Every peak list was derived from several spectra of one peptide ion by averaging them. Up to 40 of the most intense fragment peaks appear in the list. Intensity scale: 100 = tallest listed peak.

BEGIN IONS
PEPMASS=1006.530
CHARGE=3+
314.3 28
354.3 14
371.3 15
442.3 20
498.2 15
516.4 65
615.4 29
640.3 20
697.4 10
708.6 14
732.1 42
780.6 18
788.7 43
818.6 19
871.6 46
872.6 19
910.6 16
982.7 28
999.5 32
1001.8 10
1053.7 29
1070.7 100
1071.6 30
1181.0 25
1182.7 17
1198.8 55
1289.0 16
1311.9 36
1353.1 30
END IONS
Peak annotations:
516.4 → y4
615.4 → y5 +V
871.6 → y7 +QQ
999.5 → y8 +Q
1070.7 → y9 +A
1198.8 → y10 +Q
1311.9 → y11 +L
1289.0 → y22(2+)
1353.1 → y24(2+) +GA
314.3 → b3 +ANQ
371.3 → b4 +G
442.3 → b5 +A
910.6 → b9
697.4 → b13(2+)
982.7 → y8-NH3
1053.7 → y9-NH3
354.3 → b4-NH3
640.3 → b7-NH3
732.1 → b14-H2O(2+)
788.7 → b15-H2O(2+)
872.6 → y7 iso1
1071.6 → y9 iso1
Shortlist:
#1 ANQGASQPRPEQESILLQAQQQVQLQK | 0.99
Calculated monoisotopic mass: 3016.5690 Da
Cleavages seen: 12 of 26

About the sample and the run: The biological material was derived from Zea mays. Fragmentation method: HCD. Expect fragment mass errors of up to 0.5 m/z.